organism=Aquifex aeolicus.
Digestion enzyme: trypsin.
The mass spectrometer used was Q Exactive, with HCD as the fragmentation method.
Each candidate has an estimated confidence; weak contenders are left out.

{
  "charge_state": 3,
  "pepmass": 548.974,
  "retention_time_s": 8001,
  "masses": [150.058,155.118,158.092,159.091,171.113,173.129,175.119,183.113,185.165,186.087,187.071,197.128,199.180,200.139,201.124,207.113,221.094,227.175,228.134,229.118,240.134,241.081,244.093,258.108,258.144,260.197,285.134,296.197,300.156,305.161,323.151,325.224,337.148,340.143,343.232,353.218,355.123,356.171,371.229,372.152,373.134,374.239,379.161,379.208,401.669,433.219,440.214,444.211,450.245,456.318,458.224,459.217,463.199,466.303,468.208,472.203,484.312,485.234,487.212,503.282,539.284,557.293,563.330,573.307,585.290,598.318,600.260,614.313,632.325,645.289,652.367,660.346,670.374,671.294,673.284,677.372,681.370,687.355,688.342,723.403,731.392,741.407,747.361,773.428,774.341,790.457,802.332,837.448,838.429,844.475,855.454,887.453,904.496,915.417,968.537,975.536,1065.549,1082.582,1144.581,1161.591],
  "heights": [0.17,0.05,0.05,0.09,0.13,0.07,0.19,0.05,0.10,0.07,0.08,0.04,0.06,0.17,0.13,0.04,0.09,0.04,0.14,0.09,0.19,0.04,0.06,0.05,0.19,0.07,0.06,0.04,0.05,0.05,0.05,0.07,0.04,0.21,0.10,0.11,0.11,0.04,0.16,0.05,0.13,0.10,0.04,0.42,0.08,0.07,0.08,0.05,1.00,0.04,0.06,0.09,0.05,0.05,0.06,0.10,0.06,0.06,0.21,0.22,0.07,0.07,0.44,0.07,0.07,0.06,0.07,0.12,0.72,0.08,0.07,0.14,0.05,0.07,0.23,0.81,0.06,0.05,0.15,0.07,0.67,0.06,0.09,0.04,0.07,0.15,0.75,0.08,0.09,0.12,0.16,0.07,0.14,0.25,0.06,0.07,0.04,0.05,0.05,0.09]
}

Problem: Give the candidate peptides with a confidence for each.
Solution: {"IGSILGEANINIAGFR": "confident"}

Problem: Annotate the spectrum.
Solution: 158.092 is y1-NH3; 171.113 is b2; 173.129 is int. SI-CO; 175.119 is y1; 183.113 is int. SI-H2O; 186.087 is int. AN; 187.071 is int. GE; 199.180 is int. IL-CO; 200.139 is int. NI-CO; 201.124 is int. SI; 227.175 is int. IL; 228.134 is int. NI; 240.134 is b3-H2O; 258.108 is int. GEA; 258.144 is b3; 300.156 is int. LGE; 305.161 is y2-NH3; 343.232 is a4; 353.218 is b4-H2O; 371.229 is b4; 372.152 is int. GEAN; 379.208 is y3; 433.219 is y4-NH3; 450.245 is y4; 456.318 is a5; 466.303 is b5-H2O; 484.312 is b5; 563.330 is y5; 652.367 is b7-H2O; 660.346 is y6-NH3; 670.374 is b7; 677.372 is y6; 723.403 is b8-H2O; 741.407 is b8; 773.428 is y7-NH3; 790.457 is y7; 837.448 is b9-H2O; 838.429 is b9-NH3; 855.454 is b9; 904.496 is y8; 968.537 is b10; 975.536 is y9; 1065.549 is b11-NH3; 1082.582 is b11; 1144.581 is y11-NH3; 1161.591 is y11
Likely also present: MAHFWEIVEENIK [z=3] - 260.197 is y2; 340.143 is b3; 374.239 is y3; 487.212 is b4; 503.282 is y4; 632.325 is y5; 731.392 is y6; 802.332 is b6; 844.475 is y7; 915.417 is b7